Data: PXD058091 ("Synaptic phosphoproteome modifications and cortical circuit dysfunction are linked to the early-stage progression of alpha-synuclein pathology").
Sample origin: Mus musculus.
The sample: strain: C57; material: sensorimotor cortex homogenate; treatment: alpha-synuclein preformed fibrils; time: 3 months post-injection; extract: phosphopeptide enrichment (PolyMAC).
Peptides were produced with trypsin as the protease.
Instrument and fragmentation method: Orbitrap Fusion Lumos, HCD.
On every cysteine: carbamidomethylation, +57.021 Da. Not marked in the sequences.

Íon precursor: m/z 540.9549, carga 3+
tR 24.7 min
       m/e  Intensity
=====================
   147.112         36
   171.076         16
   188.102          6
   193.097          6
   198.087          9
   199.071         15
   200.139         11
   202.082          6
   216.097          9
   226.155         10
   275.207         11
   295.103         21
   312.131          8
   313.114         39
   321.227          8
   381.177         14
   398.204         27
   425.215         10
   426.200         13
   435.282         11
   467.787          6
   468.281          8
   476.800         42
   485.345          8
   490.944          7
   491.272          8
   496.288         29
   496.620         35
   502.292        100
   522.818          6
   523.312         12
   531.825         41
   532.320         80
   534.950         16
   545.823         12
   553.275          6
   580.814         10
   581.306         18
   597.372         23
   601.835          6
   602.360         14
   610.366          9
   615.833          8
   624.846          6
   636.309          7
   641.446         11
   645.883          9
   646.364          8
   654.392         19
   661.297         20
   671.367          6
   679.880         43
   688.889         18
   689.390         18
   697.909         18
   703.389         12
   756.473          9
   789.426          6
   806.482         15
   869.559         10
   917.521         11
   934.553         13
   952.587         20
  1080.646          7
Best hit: QSNIQT[Phospho]LDRPIKK
Reliability: very high
Modified residues: phosphorylation on T6 | Theoretical neutral mass: 1619.8396 Da | Precursor error: +2.0 ppm | Matched intensity: 45% | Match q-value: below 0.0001 | Neutral mass: 1619.843 Da | Order not fixed by the main ion series: Q1-S2, I4-T6, P10-I11
Identified fragments: 147.11 y1, 188.10 a2, 198.09 b2-H2O, 199.07 b2-NH3, 202.08 SN internal, 216.10 b2, 275.21 y2, 295.10 T[Phospho]L internal, 312.13 b3-H2O, 313.11 b3-NH3, 321.23 y5^2, 425.22 b4-H2O, 426.20 b4-NH3, 435.28 y7^2, 476.80 y8-H3PO4^2, 485.35 y4, 534.95 parent-H2O^3, 553.28 b5-H2O, 580.81 y9-H2O^2, 581.31 y9-NH3^2, 597.37 y10-H3PO4^2, 624.85 b11-H3PO4^2, 641.45 y5, 646.36 y10^2, 654.39 y11-H3PO4^2, 688.89 b12-H3PO4^2, 689.39 b12-H3PO4^2+i, 697.91 y12-H3PO4^2, 703.39 y11^2, 756.47 y6, 869.56 y7, 952.59 y8-H3PO4, 1080.65 y9-H3PO4